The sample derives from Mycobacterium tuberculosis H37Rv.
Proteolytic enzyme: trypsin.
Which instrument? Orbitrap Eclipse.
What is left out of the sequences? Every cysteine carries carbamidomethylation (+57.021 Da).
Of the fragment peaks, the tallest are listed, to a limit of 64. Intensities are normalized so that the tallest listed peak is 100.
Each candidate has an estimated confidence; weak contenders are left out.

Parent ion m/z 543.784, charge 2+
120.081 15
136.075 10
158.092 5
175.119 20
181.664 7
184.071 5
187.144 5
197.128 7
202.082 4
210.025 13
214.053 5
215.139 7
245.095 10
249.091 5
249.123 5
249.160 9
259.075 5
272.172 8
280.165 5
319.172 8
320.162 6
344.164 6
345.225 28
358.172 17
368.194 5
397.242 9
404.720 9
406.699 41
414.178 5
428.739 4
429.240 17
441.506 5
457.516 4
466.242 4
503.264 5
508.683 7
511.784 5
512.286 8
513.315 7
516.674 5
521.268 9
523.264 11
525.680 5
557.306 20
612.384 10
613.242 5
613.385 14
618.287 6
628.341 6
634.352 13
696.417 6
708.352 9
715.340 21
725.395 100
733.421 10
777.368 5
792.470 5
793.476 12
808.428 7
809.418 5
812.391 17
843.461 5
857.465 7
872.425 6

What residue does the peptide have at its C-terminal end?
That is arginine (R).

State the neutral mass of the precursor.
1085.553 Da, calculated as (m/z − 1.00728) × 2.

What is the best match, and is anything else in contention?
ITM[+15.9949]PAPDGIR [0.99]

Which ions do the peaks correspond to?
{"725.395": "y_7", "345.225": "y_3", "557.306": "y_5", "175.119": "y_1", "808.428": "y_8-CH4SO", "215.139": "b_2", "197.128": "b_2-H2O", "872.425": "y_8", "628.341": "y_6", "344.164": "b_3-H2O", "187.144": "a_2", "158.092": "y_1-NH3", "511.784": "precursor-CH4SO++"}

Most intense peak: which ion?
It is y_7 at m/z 725.395: the last 7 residues (PAPDGIR), charge 1+.

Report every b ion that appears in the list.
b2.

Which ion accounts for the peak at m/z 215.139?
m/z 215.139, ion b_2, the first 2 residues (IT), charge 1+.

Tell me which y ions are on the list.
y1, y3, y5, y6, y7 and y8.